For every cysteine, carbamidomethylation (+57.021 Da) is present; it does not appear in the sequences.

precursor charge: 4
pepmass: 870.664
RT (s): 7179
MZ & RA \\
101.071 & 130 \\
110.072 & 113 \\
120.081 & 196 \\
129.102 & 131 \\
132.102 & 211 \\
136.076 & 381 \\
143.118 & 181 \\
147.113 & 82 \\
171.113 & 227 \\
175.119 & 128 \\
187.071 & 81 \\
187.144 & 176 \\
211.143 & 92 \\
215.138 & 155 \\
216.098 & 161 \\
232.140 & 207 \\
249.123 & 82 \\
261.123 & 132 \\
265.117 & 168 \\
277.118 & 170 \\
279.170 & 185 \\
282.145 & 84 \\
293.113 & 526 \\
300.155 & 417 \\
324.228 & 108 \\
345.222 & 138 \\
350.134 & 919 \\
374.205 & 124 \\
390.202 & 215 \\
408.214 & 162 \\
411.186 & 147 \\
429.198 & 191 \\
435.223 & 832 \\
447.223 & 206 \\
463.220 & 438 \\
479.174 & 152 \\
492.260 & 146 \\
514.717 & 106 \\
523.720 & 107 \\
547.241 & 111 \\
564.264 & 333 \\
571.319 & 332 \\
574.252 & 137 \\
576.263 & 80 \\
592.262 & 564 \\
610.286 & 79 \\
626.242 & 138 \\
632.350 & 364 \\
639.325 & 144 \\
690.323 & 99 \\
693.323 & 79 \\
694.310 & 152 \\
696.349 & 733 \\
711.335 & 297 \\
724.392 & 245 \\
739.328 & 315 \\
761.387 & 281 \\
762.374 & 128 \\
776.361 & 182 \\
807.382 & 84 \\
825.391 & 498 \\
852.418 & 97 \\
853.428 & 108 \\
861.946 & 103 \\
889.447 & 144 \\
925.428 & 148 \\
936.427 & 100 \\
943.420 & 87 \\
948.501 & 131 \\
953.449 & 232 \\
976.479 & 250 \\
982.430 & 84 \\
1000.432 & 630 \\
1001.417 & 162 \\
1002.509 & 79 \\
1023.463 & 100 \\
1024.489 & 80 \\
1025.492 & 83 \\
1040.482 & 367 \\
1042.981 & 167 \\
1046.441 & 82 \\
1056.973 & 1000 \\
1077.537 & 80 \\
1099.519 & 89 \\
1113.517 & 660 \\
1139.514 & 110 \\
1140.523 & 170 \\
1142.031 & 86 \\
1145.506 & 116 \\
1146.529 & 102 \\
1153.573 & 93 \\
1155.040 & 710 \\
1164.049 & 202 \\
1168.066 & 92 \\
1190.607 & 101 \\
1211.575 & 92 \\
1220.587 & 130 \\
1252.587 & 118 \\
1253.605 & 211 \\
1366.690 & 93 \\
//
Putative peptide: TEENRGEETVSSSQVDHNLITLSQEGFM[Oxidation]LGR (confident)
PTMs: oxidation on M28
Elemental formula: C143H231N43O56S
Calculated monoisotopic mass: 3478.6271 Da
Matched intensity: 39%
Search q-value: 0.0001
Protein match: Butyrophilin-like protein 1 (Btnl1, Q7TST0)
Location: 359-389
Organism: Mus musculus
Neutral mass: 3478.627 Da
Residues whose order the peaks leave open: T1-T9, S11-H17
Matched peaks:
- y1, 175.119
- y2, 232.140
- y3, 345.222
- y4, 492.260
- y5, 639.325
- y6, 696.349
- y7, 825.391
- y8, 953.449
- y9, 1040.482
- y10, 1153.573
- y21^2, 1168.066
- b9, 1046.441
- b9^2, 523.720
- b10, 1145.506
- b17^2, 943.420
- b18^2, 1000.432
- b19^2, 1056.973
- b20^2, 1113.517
- b21^2, 1164.049
- b21^3, 776.361
- b22^2, 1220.587
- y6-64, 632.350
- y7-18, 807.382
- y8-64, 889.447
- y8-17, 936.427
- y9-64, 976.479
- y9-17, 1023.463
- b9-18^2, 514.717
- b21-18^2, 1155.040
- b22-18^2, 1211.575
- imm. Q, 101.071
- imm. H, 110.072
- imm. F, 120.081

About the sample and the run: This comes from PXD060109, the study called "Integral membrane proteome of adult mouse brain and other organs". Sample species: Mus musculus. The sample: genotype: wild type; material: intestine; extract: integral membrane fraction (carbonate-extracted); time: adult. Digestion enzyme: trypsin.